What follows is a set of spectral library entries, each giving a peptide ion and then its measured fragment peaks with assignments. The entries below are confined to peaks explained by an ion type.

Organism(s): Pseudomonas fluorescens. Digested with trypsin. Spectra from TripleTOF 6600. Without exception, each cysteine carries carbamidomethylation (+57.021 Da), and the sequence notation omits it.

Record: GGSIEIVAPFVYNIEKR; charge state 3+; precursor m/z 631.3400
m=86.096;h=0.894 Imm-L/I
m=120.082;h=0.289 Imm-F
m=202.079;h=0.222 b3
m=539.278;h=0.192 b6-H2O
m=557.292;h=0.137 b6
m=574.315;h=0.212 y9-H2O²⁺
m=659.390;h=0.130 y5
m=822.441;h=0.224 y6
m=1068.574;h=0.311 y8
m=1165.635;h=0.874 y9
m=1236.665;h=0.278 y10
m=1335.737;h=0.963 y11
m=1448.831;h=0.403 y12
m=1577.878;h=1.000 y13
Estimated confidence: probable, 90%